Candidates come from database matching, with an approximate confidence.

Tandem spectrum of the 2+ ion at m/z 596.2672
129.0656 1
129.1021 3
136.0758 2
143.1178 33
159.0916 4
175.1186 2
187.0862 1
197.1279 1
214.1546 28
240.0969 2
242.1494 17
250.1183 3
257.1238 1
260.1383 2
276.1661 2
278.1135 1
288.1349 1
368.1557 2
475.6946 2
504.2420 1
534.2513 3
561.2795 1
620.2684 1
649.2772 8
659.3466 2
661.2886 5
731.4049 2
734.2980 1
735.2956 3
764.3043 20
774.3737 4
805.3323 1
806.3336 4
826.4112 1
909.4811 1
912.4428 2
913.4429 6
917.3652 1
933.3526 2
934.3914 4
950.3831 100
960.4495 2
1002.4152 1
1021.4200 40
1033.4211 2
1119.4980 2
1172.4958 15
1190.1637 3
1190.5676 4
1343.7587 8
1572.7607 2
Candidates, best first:
1) [Carbamidomethyl]-IAWDDEETR	fair
Neutral mass: 1190.520 Da
Peaks accounted for: 175.1186 [y1]; 276.1661 [y2]; 534.2513 [y4]; 649.2772 [y5]; 764.3043 [y6]; 950.3831 [y7]; 475.6946 [y7^2]; 1021.4200 [y8]; 242.1494 [b2]; 933.3526 [y7-NH3]; 143.1178 [a1]; 214.1546 [a2]; 159.0916 [imm(W)]

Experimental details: The biological material was derived from Mus musculus. The sample: material: CD4+ effector T cells; extract: Strep-Tactin affinity purification of PD-1 complexes. The protein sample was treated with trypsin for digestion. Data were collected on Orbitrap Fusion Lumos. The peak lists were processed by MaxQuant, which moves fragments of known charge to their 1+ m/z.